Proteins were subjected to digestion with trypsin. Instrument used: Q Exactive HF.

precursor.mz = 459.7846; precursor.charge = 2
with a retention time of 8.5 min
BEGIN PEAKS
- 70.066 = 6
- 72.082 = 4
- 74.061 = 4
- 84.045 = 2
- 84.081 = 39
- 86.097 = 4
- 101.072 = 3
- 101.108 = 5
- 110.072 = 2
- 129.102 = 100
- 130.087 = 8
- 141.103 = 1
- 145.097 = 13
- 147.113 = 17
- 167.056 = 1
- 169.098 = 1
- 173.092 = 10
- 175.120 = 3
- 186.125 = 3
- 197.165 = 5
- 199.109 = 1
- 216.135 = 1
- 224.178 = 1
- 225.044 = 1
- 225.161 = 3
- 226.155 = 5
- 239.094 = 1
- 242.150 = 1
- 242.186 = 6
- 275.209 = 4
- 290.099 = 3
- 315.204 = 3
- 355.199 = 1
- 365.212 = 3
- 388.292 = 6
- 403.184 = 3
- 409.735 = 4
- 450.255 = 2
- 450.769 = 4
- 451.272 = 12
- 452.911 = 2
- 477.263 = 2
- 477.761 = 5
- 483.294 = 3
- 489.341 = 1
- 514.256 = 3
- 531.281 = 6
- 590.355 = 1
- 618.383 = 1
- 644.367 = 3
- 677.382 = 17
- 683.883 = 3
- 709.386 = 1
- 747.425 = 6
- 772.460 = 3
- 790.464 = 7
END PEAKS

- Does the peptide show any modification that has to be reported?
  No modifications to list.

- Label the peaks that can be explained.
  y(1) +K (147.113) | y(2) +K (275.209) | y(3) +L (388.292) | y(5) +SD (590.355) | y(6) +S (677.382) | y(7) +L (790.464) | b(2) +KL (242.186) | b(5) +SSD (531.281) | b(6) +L (644.367) | b(7) +K (772.460) | y(1)-H2O (129.102) | y(1)-NH3 (130.087) | b(2)-H2O (224.178) | b(2)-NH3 (225.161) | b(5)-NH3 (514.256) | a(1) (101.108) | parent-NH3++ (451.272) | int(SSD) (290.099) | int(LSSD) (403.184) | imm. K-NH3 (84.081) | imm. L/I (86.097)

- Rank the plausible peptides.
  KLSSDLKK, firm

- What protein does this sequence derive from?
  Nucleoplasmin core domain-containing protein (A0A7M7T9X8), residues 150 to 157; it is shared, with other genes numbering 1.

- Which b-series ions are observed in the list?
  b2, b5, b6 and b7.

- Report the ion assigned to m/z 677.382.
  That peak, m/z 677.382, is y(6): the last 6 residues (SSDLKK), charge 1+.